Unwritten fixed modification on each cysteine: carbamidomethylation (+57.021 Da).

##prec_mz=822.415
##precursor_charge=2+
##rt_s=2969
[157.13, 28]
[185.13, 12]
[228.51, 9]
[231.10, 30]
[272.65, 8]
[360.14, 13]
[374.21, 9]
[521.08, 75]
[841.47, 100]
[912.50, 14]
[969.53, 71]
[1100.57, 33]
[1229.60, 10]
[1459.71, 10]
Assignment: AITEEMGAPAWLAQR
ID confidence: almost certain, 99%
Molecular formula: C72H114N20O22S
Calculated mass: 1642.8137 Da
Share of listed intensity explained: 78%
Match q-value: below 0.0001
Protein match: Aldehyde dehydrogenase (CCNA_00424, A0A0H3C6U9)
Order taken from the database: A1-I2, T3-E4, P9-L12, A13-R15
Peaks accounted for: a2 at 157.13 | b2 at 185.13 | TE internal at 231.10 | TEE internal at 360.14 | y3 at 374.21 | y7 at 841.47 | y8 at 912.50 | y9 at 969.53 | y10 at 1100.57 | y11 at 1229.60 | y13 at 1459.71

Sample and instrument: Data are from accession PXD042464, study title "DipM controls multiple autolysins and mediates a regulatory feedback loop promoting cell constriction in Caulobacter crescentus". The sample material stems from Caulobacter vibrioides. The sample: strain: NA1000 derivative; material: cells; extract: anti-FLAG co-immunoprecipitation after formaldehyde crosslinking. Cleaved with trypsin. Which instrument and fragmentation? Q Exactive Plus and HCD.